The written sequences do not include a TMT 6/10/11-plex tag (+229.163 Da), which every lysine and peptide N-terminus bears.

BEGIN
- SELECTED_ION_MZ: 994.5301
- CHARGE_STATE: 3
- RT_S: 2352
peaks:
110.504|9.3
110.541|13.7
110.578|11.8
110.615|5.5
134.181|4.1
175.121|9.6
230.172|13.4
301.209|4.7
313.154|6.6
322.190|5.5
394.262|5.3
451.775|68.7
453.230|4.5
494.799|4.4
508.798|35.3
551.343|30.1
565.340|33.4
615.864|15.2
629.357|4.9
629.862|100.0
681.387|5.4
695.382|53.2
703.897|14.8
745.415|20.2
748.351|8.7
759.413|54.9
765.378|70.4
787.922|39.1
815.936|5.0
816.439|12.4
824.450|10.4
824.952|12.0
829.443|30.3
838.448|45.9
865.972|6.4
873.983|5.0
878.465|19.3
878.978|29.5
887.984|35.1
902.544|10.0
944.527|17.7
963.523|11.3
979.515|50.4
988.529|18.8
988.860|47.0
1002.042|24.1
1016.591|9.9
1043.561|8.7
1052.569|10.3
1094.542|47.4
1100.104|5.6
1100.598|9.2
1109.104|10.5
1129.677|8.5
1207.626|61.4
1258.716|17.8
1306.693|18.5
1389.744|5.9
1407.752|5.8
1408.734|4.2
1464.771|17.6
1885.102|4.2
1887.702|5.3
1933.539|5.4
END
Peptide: AKEDNIEMQGTVLDTLPNTMFR 99%
Mods: only the fixed ones; Theoretical neutral mass: 2980.5404 Da; Bond coverage: 18 of 21; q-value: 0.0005; Residues whose order the peaks leave open: K2-E3, P17-T19
Ions assigned: {"y(1)": 175.121, "cleaved tag": 230.172, "b(1)": 301.209, "int. PNT": 313.154, "y(2)": 322.190, "b(3)(2+)": 394.262, "b(4)(2+)": 451.775, "y(3)": 453.230, "b(5)(2+)": 508.798, "b(6)(2+)": 565.340, "b(7)(2+)": 629.862, "b(8)(2+)": 695.382, "y(6)-NH3": 748.351, "b(9)(2+)": 759.413, "y(6)": 765.378, "b(10)(2+)": 787.922, "b(11)-H2O(2+)": 829.443, "b(11)(2+)": 838.448, "y(7)": 878.465, "b(12)-H2O(2+)": 878.978, "b(12)(2+)": 887.984, "b(4)": 902.544, "b(13)(2+)": 944.527, "y(8)": 979.515, "precursor-H2O(3+)": 988.529, "precursor-NH3(3+)": 988.860, "b(14)(2+)": 1002.042, "b(5)": 1016.591, "b(15)-H2O(2+)": 1043.561, "b(15)(2+)": 1052.569, "y(9)": 1094.542, "b(16)-H2O(2+)": 1100.104, "b(16)-NH3(2+)": 1100.598, "b(16)(2+)": 1109.104, "b(6)": 1129.677, "y(10)": 1207.626, "b(7)": 1258.716, "y(11)": 1306.693, "y(12)": 1407.752, "y(13)": 1464.771}

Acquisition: Protein digestion was performed with trypsin. Dissociation method: HCD.